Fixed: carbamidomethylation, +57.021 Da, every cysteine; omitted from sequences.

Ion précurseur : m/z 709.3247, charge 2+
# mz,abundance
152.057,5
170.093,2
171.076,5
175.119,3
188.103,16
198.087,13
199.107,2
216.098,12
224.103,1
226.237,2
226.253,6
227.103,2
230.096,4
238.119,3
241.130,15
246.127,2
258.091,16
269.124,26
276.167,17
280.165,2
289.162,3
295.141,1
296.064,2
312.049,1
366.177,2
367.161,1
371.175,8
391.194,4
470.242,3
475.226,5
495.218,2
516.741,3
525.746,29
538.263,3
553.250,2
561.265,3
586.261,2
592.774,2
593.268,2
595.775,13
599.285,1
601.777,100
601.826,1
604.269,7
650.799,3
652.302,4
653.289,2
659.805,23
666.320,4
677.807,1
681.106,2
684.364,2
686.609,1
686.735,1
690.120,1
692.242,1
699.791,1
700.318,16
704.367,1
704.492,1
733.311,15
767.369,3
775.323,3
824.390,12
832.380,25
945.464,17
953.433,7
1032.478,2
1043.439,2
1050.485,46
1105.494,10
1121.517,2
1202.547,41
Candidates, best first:
* NTPCIVEEGENR (near certain)
Modifications: only the fixed ones
Chemical formula: C56H92N18O23S
Precursor mass error: +3.2 ppm
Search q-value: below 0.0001
Observed mass: 1416.635 Da
Order not shown by the fragments: G9-E10
Fragment annotation:
  175.119 y1
  188.103 a2
  198.087 b2-18
  199.107 int(TP)
  216.098 b2
  230.096 int(PC-28)
  258.091 int(PC)
  289.162 y2
  295.141 b3-18
  367.161 y6^2+
  371.175 int(PCI)
  470.242 int(PCIV)
  475.226 y4
  553.250 y9^2+
  586.261 b5
  592.774 y10-18^2+
  593.268 y10-17^2+
  599.285 int(PCIVE)
  601.777 y10^2+
  604.269 y5
  652.302 y11^2+
  700.318 parent-18^2+
  733.311 y6
  832.380 y7
  945.464 y8
  1105.494 y9
  1202.547 y10

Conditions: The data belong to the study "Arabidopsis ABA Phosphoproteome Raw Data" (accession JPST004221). This one is from Arabidopsis thaliana. Experimental condition: strain: Col-0; genotype: wild type; material: shoot; treatment: abscisic acid (ABA); dose: 50 µM; time: 90 min; extract: phosphopeptide enrichment (HAMMOC). Enzymatic digestion was performed using trypsin. Spectra were acquired by HCD fragmentation; the instrument was Q Exactive.